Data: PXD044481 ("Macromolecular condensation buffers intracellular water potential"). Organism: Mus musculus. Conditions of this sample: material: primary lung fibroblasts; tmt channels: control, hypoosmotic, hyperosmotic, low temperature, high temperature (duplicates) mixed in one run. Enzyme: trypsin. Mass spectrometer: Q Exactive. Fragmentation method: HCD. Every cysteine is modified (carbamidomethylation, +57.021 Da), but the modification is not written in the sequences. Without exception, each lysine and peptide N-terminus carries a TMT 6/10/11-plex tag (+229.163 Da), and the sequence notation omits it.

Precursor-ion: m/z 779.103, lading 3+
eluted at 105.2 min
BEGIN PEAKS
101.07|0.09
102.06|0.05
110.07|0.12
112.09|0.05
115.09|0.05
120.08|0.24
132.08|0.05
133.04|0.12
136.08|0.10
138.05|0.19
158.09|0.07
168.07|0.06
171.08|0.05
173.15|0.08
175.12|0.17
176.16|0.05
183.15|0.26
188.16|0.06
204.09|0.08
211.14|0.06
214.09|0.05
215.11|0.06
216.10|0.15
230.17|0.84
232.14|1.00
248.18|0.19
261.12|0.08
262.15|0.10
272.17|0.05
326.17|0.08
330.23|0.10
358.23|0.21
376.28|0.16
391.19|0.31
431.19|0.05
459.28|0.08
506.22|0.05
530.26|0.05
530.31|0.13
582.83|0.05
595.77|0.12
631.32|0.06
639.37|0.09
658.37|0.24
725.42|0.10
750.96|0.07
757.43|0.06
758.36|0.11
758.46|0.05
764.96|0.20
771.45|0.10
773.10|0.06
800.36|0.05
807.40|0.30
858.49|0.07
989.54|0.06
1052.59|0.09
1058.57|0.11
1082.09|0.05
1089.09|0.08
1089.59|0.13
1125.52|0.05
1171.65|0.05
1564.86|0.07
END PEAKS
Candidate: QTAQISAELKPYVTDGR
Estimated probability: 0.99
Next best: none
Chemical formula: C97[13C]8H173N25[15N]2O32; Calculated monoisotopic mass: 2334.2949 Da; Cleavages seen: 11 of 16; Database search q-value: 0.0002; Protein: Oxidoreductase NAD-binding domain-containing protein 1 (Oxnad1, Q8VE38); Residues: 247-263; Organism: Mus musculus; Neutral mass: 2334.287 Da; Residues the ladder does not order: A7-E8, P11-D15
Identified fragments: 232.14: y2, 230.17: cleaved tag, 807.40: y7, 658.37: b4, 358.23: b1, 764.96: b10++, 175.12: y1, 216.10: y4-NH3++, 530.31: b3, 1058.57: b8, 136.08: imm. Y, 771.45: b5, 330.23: a1, 1052.59: b15++, 101.07: imm. Q, 639.37: y9++, 261.12: int(PY), 459.28: b2, 858.49: b6, 158.09: y1-NH3, 1564.86: y12, 773.10: precursor-H2O+++, 215.11: y2-NH3, 989.54: y16++, 582.83: y8++, 1171.65: b9, 431.19: y4-NH3, 112.09: imm. R-NH3, 530.26: y5-NH3, 102.06: imm. E